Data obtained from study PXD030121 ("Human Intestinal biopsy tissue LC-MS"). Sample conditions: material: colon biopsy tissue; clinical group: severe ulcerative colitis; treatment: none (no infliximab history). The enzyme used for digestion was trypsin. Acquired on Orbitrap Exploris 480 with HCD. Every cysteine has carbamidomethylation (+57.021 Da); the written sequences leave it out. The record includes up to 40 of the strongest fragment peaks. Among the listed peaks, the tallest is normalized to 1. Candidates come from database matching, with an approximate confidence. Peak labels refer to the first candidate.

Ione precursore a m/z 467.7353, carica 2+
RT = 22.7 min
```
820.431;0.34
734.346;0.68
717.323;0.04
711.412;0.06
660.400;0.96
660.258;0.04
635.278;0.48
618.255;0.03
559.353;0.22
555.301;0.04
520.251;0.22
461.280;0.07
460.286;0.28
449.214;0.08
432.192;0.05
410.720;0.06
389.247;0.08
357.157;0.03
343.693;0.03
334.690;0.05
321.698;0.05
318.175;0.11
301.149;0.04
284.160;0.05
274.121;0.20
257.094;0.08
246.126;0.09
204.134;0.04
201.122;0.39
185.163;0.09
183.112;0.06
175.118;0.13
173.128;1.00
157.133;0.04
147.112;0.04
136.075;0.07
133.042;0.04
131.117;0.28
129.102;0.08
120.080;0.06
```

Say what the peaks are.
y1-H2O	129.10
imm. C(cam)	133.04
y1	147.11
a2	173.13
b2-H2O	183.11
b2	201.12
y4	520.25
y5-NH3	618.26
y5	635.28
y6-NH3	717.32
y6	734.35

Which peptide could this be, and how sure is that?
LSVDCVNK, 0.98
Apparently also in the isolation window: LCTVATLR, 2+, precursor 467.26. Ions: y1 175.12, b2 274.12, y3 389.25, y4 460.29, y5 559.35, y6 660.40, y7 820.43